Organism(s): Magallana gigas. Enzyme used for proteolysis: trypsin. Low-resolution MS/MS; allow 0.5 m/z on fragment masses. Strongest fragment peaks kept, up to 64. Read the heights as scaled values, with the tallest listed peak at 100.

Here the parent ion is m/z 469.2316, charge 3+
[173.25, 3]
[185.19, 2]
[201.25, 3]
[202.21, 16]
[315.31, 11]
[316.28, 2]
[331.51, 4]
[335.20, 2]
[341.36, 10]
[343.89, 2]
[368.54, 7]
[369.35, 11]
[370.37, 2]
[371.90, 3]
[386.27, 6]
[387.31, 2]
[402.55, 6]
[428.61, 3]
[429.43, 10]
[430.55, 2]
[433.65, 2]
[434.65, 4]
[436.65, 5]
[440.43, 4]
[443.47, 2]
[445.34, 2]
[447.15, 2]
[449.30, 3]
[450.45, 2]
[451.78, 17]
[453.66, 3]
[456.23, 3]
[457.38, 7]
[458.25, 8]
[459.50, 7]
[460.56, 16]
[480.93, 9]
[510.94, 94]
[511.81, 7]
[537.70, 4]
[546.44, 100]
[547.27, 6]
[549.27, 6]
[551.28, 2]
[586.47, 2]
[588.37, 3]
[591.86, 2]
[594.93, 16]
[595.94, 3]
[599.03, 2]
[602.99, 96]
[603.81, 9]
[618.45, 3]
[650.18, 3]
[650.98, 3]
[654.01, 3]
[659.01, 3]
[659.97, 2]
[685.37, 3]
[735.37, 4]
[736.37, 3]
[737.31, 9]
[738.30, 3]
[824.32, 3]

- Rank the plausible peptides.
  - SNLAYDNNKPNR: 0.99

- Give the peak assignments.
  371.90,y6(2+)
429.43,y7(2+) +D
546.44,y9(2+) +AY
602.99,y10(2+) +L
202.21,b2 +SN
315.31,b3 +L
549.27,b5 +AY
369.35,b4-NH3 or y3-NH3
510.94,y8(2+) or b9(2+)

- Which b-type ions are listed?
  b2, b3 and b5.

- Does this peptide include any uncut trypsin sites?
  No missed sites.

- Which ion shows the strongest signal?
  m/z 546.44, ion y9(2+), the last 9 residues (AYDNNKPNR), charge 2+.